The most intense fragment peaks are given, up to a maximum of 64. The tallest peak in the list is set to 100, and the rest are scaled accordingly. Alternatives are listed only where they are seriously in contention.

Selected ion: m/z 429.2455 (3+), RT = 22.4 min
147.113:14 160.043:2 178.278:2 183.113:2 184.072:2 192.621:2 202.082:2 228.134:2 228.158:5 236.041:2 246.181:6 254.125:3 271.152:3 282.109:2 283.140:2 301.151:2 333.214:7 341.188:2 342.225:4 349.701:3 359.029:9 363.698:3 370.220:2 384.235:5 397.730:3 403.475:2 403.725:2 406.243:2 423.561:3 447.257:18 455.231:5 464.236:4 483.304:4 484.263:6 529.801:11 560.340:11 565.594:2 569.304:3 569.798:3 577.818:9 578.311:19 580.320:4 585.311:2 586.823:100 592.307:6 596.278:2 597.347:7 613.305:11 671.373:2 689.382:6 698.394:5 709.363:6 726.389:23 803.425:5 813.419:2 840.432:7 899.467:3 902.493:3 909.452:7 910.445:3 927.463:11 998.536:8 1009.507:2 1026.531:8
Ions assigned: y_1 147.113; y_2 246.181; y_3 333.214; y_4 447.257; y_5 560.340; y_6 689.382; y_7 803.425; y_8 902.493; y_9^2 529.801; y_10^2 586.823; b_2 228.134; b_3 384.235; b_3^2 192.621; b_4 483.304; b_5 597.347; b_6 726.389; b_6^2 363.698; y_6-H2O 671.373; y_10-H2O^2 577.818; y_10-NH3^2 578.311; b_5-NH3 580.320; b_6-NH3 709.363; a_6 698.394; NS-H2O internal 184.072; NS internal 202.082; NR internal 271.152; NSV-H2O internal 283.140; NSV internal 301.151; NRV internal 370.220; NRVN internal 484.263
Best candidate: INRVNELNSVK
ID confidence: 99%
Other possibilities: none
PTMs: none
Molecular formula: C54H96N18O18
Precursor mass error: -0.3 ppm
Intensity explained: 68%
Bonds covered: 10 of 10
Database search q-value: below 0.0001
Protein match: Aftiphilin (AFTPH, Q6ULP2)
Order not shown by the fragments: none

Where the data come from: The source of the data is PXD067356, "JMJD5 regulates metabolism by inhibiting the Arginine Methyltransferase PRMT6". Species in the dataset: Homo sapiens and Mus musculus. Conditions of this sample: genotype: JMJD5 catalytically dead mutant. The digesting enzyme was trypsin. Spectra from Orbitrap Fusion Lumos, fragmentation method HCD.